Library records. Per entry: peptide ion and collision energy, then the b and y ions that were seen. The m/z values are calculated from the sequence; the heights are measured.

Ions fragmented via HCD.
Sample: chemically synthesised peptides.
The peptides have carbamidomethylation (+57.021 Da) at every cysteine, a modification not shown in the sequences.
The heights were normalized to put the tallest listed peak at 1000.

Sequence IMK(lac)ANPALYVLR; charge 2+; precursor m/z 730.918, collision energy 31
[175.12, 323] [y1]  [245.13, 140] [b2]  [288.20, 140] [y2]
[387.27, 172] [y3]  [445.25, 384] [b3]  [456.25, 65] [b8^2]
[473.28, 20] [y8^2]  [516.29, 99] [b4]  [550.33, 138] [y4]
[608.86, 115] [y10^2]  [630.33, 37] [b5]  [663.42, 42] [y5]
[734.46, 79] [y6]  [798.42, 10] [b7]  [831.51, 1000] [y7]
[945.55, 619] [y8]  [1016.59, 586] [y9]  [1216.70, 240] [y10]
[1347.75, 19] [y11]

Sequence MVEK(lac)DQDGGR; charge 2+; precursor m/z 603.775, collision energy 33
[175.12, 116] [y1]  [231.12, 252] [b2]  [232.14, 29] [y2]
[289.16, 304] [y3]  [360.16, 44] [b3]  [404.19, 111] [y4]
[424.20, 36] [y7^2]  [488.72, 18] [y8^2]  [532.25, 269] [y5]
[538.25, 21] [y9^2]  [647.27, 499] [y6]  [675.30, 19] [b5]
[847.39, 489] [y7]  [976.43, 1000] [y8]  [1075.50, 165] [y9]

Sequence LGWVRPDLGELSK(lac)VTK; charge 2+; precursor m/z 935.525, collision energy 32
[147.11, 533] [y1]  [171.11, 183] [b2]  [248.16, 1000] [y2]
[347.23, 322] [y3]  [562.30, 128] [b10^2]  [612.36, 452] [b5]
[618.84, 58] [b11^2]  [634.38, 441] [y5]  [662.36, 109] [b12^2]
[709.41, 65] [b6]  [762.41, 142] [b13^2]  [811.95, 40] [b14^2]
[824.44, 490] [b7]  [850.47, 53] [y14^2]  [862.47, 274] [b15^2]
[937.53, 250] [b8]  [994.55, 12] [b9]  [1046.61, 41] [y9]
[1123.59, 322] [b10]  [1236.67, 230] [b11]  [1258.69, 324] [y11]
[1523.82, 453] [b13]  [1622.89, 174] [b14]

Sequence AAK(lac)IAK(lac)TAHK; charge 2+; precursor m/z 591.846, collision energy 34
[143.08, 109] [b2]  [147.11, 207] [y1]  [284.17, 155] [y2]
[343.20, 974] [b3]  [355.21, 94] [y3]  [456.26, 154] [y4]
[456.28, 43] [b4]  [520.81, 254] [y8^2]  [527.32, 39] [b5]
[556.33, 53] [y9^2]  [656.37, 220] [y5]  [727.41, 1000] [y6]
[840.49, 751] [y7]  [1040.61, 186] [y8]

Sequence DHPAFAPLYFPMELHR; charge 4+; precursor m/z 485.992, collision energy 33
[156.59, 17] [y2^2]  [175.12, 158] [y1]  [229.12, 66] [y5^3]
[253.09, 1000] [b2]  [312.18, 66] [y2]  [343.18, 20] [y5^2]
[350.15, 37] [b3]  [391.70, 290] [y6^2]  [421.18, 150] [b4]
[425.26, 130] [y3]  [465.24, 46] [y7^2]  [554.30, 190] [y4]
[568.25, 236] [b5]  [639.29, 340] [b6]  [685.35, 157] [y5]
[782.40, 508] [y6]  [849.43, 25] [b8]  [929.47, 93] [y7]
[1092.53, 93] [y8]

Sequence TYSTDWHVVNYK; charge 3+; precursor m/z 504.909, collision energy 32
[147.11, 1000] [y1]  [262.15, 126] [y4^2]  [265.12, 147] [b2]
[310.18, 250] [y2]  [352.15, 43] [b3]  [380.21, 112] [y6^2]
[424.22, 134] [y3]  [446.19, 23] [b7^2]  [473.25, 266] [y7^2]
[495.72, 154] [b8^2]  [523.29, 270] [y4]  [530.76, 77] [y8^2]
[545.25, 12] [b9^2]  [568.22, 25] [b5]  [581.29, 113] [y9^2]
[602.28, 32] [b10^2]  [622.36, 376] [y5]  [624.80, 580] [y10^2]
[706.34, 86] [y11^2]  [759.41, 275] [y6]  [945.49, 73] [y7]
[1060.52, 34] [y8]